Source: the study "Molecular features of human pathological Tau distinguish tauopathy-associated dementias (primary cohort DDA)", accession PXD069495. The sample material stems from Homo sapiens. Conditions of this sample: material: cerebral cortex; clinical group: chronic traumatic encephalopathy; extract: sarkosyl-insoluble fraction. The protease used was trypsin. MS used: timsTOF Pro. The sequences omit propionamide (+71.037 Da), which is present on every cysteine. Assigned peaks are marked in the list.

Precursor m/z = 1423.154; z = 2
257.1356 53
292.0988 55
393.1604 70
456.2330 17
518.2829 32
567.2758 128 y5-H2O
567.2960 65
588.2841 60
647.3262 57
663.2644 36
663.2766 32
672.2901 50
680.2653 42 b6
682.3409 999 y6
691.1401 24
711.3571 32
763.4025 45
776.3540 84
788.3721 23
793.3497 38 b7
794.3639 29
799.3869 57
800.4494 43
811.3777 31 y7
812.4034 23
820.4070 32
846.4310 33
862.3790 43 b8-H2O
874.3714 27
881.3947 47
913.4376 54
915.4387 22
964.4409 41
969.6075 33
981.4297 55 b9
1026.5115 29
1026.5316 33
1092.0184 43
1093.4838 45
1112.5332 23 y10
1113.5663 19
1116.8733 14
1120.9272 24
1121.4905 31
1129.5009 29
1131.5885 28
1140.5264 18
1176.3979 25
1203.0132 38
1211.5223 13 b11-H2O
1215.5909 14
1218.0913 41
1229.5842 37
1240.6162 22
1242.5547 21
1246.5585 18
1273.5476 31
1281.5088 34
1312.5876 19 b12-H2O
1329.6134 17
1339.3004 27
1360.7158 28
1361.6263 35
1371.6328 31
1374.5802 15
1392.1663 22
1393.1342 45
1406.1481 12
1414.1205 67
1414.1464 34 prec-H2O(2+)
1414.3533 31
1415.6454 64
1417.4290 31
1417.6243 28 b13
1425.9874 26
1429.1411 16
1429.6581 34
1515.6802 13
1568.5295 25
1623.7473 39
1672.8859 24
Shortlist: {"TAM[Oxidation]SSWLSTFTTSTSQSLTEPPDEKP": "high, 90%"}
Formula: C122H189N29O47S
Calculated mass: 2844.3011 Da
Precursor neutral mass: 2844.293 Da
Order not fixed by the main ion series: T1-W6, S8-T9, F10-S13, T14-Q16, S17-T19, P21-P26